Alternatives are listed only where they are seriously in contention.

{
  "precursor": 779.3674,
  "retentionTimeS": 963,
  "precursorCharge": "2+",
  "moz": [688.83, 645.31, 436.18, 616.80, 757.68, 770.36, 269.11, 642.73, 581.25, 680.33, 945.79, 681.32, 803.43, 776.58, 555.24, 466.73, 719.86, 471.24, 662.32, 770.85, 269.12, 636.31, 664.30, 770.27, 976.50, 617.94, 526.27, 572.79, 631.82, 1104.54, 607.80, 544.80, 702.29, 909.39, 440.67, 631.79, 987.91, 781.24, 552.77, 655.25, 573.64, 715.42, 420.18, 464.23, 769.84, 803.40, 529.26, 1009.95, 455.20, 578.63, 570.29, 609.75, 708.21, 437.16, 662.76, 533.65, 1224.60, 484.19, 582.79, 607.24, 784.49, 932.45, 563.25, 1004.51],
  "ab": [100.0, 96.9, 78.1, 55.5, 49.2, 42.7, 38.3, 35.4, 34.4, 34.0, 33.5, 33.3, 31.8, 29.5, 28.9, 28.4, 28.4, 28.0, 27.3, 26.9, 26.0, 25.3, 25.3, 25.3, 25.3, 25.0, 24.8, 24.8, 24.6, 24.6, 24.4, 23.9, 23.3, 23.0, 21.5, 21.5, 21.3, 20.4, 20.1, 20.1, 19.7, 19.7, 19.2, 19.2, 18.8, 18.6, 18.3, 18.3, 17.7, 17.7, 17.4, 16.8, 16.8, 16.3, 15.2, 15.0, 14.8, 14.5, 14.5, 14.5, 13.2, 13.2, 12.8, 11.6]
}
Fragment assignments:
  269.11 y2 +SY
  555.24 y5 +TQG
  662.32 y12++
  420.18 b4
  803.40 b7 +RVQ
  932.45 b8 +E
  466.73 b8++
  1104.54 b10 +AT
  552.77 b10++
  616.80 b11++ +Q
  645.31 b12++ +G
  688.83 b13++ +S
  436.18 y4-H2O
  437.16 y4-NH3
  607.80 b11-H2O++
  636.31 b12-H2O++
  770.36 p-H2O++
  770.85 p-NH3++
Possible sequences:
#1 YAQGRVQEATQGSY, near certain, 99%
Calculated monoisotopic mass: 1556.7219 Da
Termini: one end was not made by the enzyme

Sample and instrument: Note that the instrument was timsTOF Pro.